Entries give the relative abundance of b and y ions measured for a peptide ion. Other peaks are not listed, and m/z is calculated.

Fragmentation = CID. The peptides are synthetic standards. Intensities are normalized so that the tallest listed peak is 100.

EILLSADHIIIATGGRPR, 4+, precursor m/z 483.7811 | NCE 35
143.429   1 <y3+++>
175.119   1 <y1>
215.126   2 <y6+++>
243.134   3 <b2>
243.151   3 <y4++>
271.662   1 <y5++>
272.172   2 <y2>
276.500   2 <y8+++>
314.194   1 <y9+++>
322.185   3 <y6++>
351.889   1 <y10+++>
356.218   2 <b3>
357.704   10 <y7++>
397.575   13 <y11+++>
414.246   31 <y8++>
428.273   1 <y3>
435.918   27 <y12+++>
440.232   1 <b8++>
459.597   84 <y13+++>
469.302   5 <b4>
470.788   30 <y9++>
488.607   94 <y14+++>
526.302   100 <y15+++>
527.330   33 <y10++>
542.316   2 <y5>
553.316   1 <b10++>
556.334   1 <b5>
563.997   56 <y16+++>
586.668   1 <b17+++>
595.859   6 <y11++>
601.691   1 <y17+++>
609.858   2 <b11++>
627.371   1 <b6>
643.363   2 <y6>
645.377   1 <b12++>
653.373   14 <y12++>
688.891   2 <y13++>
714.401   2 <y7>
724.411   1 <b14++>
827.485   1 <y8>
902.034   1 <y17++>
940.569   1 <y9>
1053.653   1 <y10>

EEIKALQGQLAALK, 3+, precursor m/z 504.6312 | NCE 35
147.113   3 <y1>
166.121   1 <y3++>
250.639   1 <b4++>
258.181   4 <y5++>
259.092   2 <b2>
260.197   7 <y2>
286.158   1 <b5++>
322.211   4 <y6++>
331.234   20 <y3>
342.700   2 <b6++>
350.721   26 <y7++>
372.177   1 <b3>
402.271   42 <y4>
406.729   5 <b7++>
414.751   40 <y8++>
435.240   9 <b8++>
471.293   9 <y9++>
499.269   1 <b9++>
500.271   1 <b4>
506.811   1 <y10++>
515.355   42 <y5>
570.859   34 <y11++>
571.309   27 <b5>
591.330   1 <b11++>
627.401   27 <y12++>
643.414   17 <y6>
683.390   19 <b13++>
684.393   7 <b6>
691.922   1 <y13++>
700.435   100 <y7>
812.451   3 <b7>
828.494   14 <y8>
869.473   1 <b8>
941.578   1 <y9>
997.531   1 <b9>
1012.615   1 <y10>

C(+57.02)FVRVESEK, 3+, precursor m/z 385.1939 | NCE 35
147.113   7 <y1>
182.097   1 <y3++>
246.619   1 <y4++>
276.155   1 <y2>
282.142   8 <b4++>
296.153   2 <y5++>
308.106   13 <b2>
331.676   4 <b5++>
363.187   17 <y3>
374.203   47 <y6++>
396.197   5 <b6++>
407.175   5 <b3>
423.738   100 <y7++>
439.713   5 <b7++>
492.230   5 <y4>
497.272   52 <y8++>
504.234   10 <b8++>
563.276   2 <b4>
591.298   4 <y5>
662.344   1 <b5>
747.400   1 <y6>
791.387   2 <b6>
878.419   1 <b7>

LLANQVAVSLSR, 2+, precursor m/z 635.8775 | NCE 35
227.175   15 <b2>
262.151   12 <y2>
298.213   5 <b3>
366.224   1 <y7++>
375.235   14 <y3>
412.255   6 <b4>
430.253   1 <y8++>
462.267   100 <y4>
487.275   4 <y9++>
522.793   34 <y10++>
540.314   18 <b5>
561.336   31 <y5>
579.336   10 <y11++>
632.373   11 <y6>
639.382   1 <b6>
710.420   8 <b7>
731.441   53 <y7>
809.488   33 <b8>
859.500   18 <y8>
896.520   7 <b9>
973.543   30 <y9>
1009.604   7 <b10>
1044.580   58 <y10>
1096.636   3 <b11>
1157.664   1 <y11>

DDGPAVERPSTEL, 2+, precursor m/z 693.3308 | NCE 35
231.061   2 <b2>
261.145   3 <y2>
288.083   1 <b3>
362.192   2 <y3>
385.135   3 <b4>
416.214   2 <y7++>
449.224   6 <y4>
456.173   12 <b5>
501.267   2 <y9++>
512.738   9 <b10++>
546.277   39 <y5>
549.793   23 <y10++>
555.241   32 <b6>
563.262   6 <b11++>
578.304   46 <y11++>
627.784   68 <b12++>
635.817   81 <y12++>
684.284   100 <b7>
702.378   31 <y6>
831.421   95 <y7>
840.385   40 <b8>
930.489   29 <y8>
937.437   2 <b9>
1001.526   5 <y9>
1024.469   5 <b10>
1098.579   3 <y10>
1125.517   11 <b11>
1155.600   2 <y11>
1254.560   2 <b12>
1270.627   1 <y12>

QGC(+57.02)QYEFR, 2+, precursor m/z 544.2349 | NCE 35
175.119   13 <y1>
186.087   3 <b2>
322.187   88 <y2>
346.118   12 <b3>
371.680   2 <y5++>
451.230   100 <y3>
474.177   2 <b4>
480.206   2 <y7++>
614.293   79 <y4>
637.240   2 <b5>
742.352   24 <y5>
766.282   10 <b6>
902.383   7 <y6>
913.351   2 <b7>
959.404   3 <y7>

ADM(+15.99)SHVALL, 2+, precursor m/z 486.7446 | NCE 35
187.071   4 <b2>
245.186   32 <y2>
279.602   1 <b5++>
316.223   4 <y3>
320.195   1 <y6++>
329.137   1 <b6++>
334.107   2 <b3>
364.655   11 <b7++>
393.713   6 <y7++>
415.292   9 <y4>
421.139   100 <b4>
421.197   100 <b8++>
451.226   7 <y8++>
552.350   2 <y5>
558.198   14 <b5>
639.382   7 <y6>
657.266   10 <b6>
728.303   62 <b7>
786.418   11 <y7>
841.387   99 <b8>
901.445   1 <y8>

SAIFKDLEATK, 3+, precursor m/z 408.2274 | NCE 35
124.584   1 <y2++>
147.113   1 <y1>
159.076   11 <b2>
160.102   1 <y3++>
224.624   1 <y4++>
248.160   1 <y2>
272.160   4 <b3>
274.166   1 <b5++>
281.166   1 <y5++>
319.198   3 <y3>
331.679   1 <b6++>
338.679   1 <y6++>
388.221   2 <b7++>
419.229   1 <b4>
448.240   2 <y4>
452.742   1 <b8++>
476.261   32 <y8++>
532.803   100 <y9++>
538.785   1 <b10++>
547.324   2 <b5>
561.324   1 <y5>
568.322   6 <y10++>
662.351   1 <b6>
676.351   2 <y6>
775.435   1 <b7>
804.446   1 <y7>
904.477   1 <b8>
951.515   1 <y8>
975.515   1 <b9>

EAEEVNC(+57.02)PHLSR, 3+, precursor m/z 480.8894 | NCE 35
175.119   4 <y1>
188.121   1 <y3++>
201.087   3 <b2>
256.651   1 <y4++>
262.151   1 <y2>
305.177   5 <y5++>
330.130   1 <b3>
375.235   2 <y3>
385.192   20 <y6++>
442.214   100 <y7++>
459.172   30 <b4>
491.748   58 <y8++>
512.294   7 <y4>
533.717   1 <b9++>
558.241   17 <b5>
590.259   12 <b10++>
609.347   4 <y5>
620.791   9 <y10++>
656.309   3 <y11++>
672.284   1 <b6>
769.377   1 <y6>
832.314   1 <b7>
1066.426   1 <b9>

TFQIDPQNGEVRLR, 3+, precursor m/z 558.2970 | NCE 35
175.119   1 <y1>
249.123   8 <b2>
272.190   1 <y4++>
288.203   1 <y2>
336.711   1 <y5++>
365.222   1 <y6++>
377.182   4 <b3>
422.243   1 <y7++>
444.304   1 <y3>
486.273   1 <y8++>
490.266   3 <b4>
534.799   19 <y9++>
543.373   1 <y4>
592.313   23 <y10++>
605.293   3 <b5>
648.855   25 <y11++>
672.415   1 <y5>
693.344   1 <b12++>
702.346   1 <b6>
712.884   100 <y12++>
749.886   1 <b13++>
786.418   1 <y13++>
830.404   1 <b7>
843.480   1 <y7>
944.447   1 <b8>
971.538   1 <y8>
1001.469   1 <b9>
1068.591   1 <y9>
1130.511   1 <b10>

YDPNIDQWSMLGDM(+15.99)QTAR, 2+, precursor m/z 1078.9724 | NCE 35
347.204   1 <y3>
376.150   1 <b3>
475.262   2 <y4>
490.193   1 <b4>
563.255   1 <y10++>
603.277   7 <b5>
622.298   3 <y5>
656.295   1 <y11++>
718.304   3 <b6>
720.324   1 <y12++>
737.325   3 <y6>
794.346   18 <y7>
834.379   1 <y14++>
846.363   5 <b7>
891.401   3 <y15++>
907.430   13 <y8>
939.927   100 <y16++>
997.441   2 <y17++>
1032.442   9 <b8>
1038.471   11 <y9>
1119.474   4 <b9>
1125.503   19 <y10>
1250.515   4 <b10>
1311.582   10 <y11>
1363.599   10 <b11>
1420.620   1 <b12>
1439.641   7 <y12>
1535.647   2 <b13>
1554.667   14 <y13>
1667.752   2 <y14>
1682.682   1 <b14>
1781.795   1 <y15>
1810.741   1 <b15>
1878.847   1 <y16>
1911.789   1 <b16>
1982.826   1 <b17>

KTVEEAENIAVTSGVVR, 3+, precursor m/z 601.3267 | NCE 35
175.119   4 <y1>
187.132   1 <y3++>
230.150   2 <b2>
259.158   3 <y5++>
274.187   8 <y2>
294.155   1 <b5++>
309.682   3 <y6++>
329.218   5 <b3>
329.674   5 <b6++>
359.216   10 <y7++>
373.256   10 <y3>
394.195   2 <b7++>
394.735   5 <y8++>
430.277   51 <y4>
451.217   13 <b8++>
451.277   13 <y9++>
458.261   8 <b4>
507.759   51 <b9++>
517.309   39 <y5>
543.277   52 <b10++>
572.820   19 <y11++>
587.304   42 <b5>
592.812   100 <b11++>
608.338   2 <y12++>
618.357   64 <y6>
643.335   54 <b12++>
658.341   8 <b6>
672.859   9 <y13++>
686.851   51 <b13++>
715.362   21 <b14++>
717.425   57 <y7>
737.381   14 <y14++>
764.896   26 <b15++>
787.383   9 <b7>
788.462   42 <y8>
814.430   36 <b16++>
837.439   31 <y16++>
901.426   17 <b8>
901.547   17 <y9>
1014.510   8 <b9>
1015.589   3 <y10>
1085.547   10 <b10>
1144.632   1 <y11>
1184.616   1 <b11>